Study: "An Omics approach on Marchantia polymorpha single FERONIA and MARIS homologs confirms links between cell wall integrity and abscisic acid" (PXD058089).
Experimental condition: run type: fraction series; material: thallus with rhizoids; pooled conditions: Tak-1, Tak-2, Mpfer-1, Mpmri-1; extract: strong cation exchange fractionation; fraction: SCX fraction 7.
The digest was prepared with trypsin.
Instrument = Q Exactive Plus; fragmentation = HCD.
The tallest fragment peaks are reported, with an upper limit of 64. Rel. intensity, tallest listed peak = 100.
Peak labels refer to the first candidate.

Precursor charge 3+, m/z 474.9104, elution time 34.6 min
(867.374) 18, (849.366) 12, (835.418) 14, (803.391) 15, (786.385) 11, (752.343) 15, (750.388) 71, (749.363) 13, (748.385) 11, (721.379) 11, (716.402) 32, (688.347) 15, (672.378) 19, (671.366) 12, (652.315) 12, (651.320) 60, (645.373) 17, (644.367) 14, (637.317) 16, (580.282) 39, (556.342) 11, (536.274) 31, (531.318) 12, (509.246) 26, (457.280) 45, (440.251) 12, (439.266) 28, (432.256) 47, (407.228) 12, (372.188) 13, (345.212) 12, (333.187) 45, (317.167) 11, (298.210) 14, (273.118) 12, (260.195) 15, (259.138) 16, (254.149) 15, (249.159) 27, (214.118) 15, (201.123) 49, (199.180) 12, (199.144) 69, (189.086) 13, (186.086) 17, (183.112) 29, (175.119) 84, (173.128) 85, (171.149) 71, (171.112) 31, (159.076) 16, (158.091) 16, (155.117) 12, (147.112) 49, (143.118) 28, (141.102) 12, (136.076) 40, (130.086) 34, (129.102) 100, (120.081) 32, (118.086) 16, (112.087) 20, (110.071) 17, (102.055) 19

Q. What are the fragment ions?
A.
147.112 → y1 +K
260.195 → y2 +I
407.228 → y3 +M(+15.99)
536.274 → y4 +E
637.317 → y5 +T
752.343 → y6 +D
867.374 → y7 +D
457.280 → b5
556.342 → b6 +V
671.366 → b7 +D
786.385 → b8 +D
129.102 → y1-H2O
130.086 → y1-NH3
688.347 → y6-CH4SO
849.366 → y7-H2O
141.102 → b3-H2O++
439.266 → b5-H2O
440.251 → b5-NH3
102.055 → imm(E)

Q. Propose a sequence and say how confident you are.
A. KLGGTVDDTEM(+15.99)IK (prob. 0.99)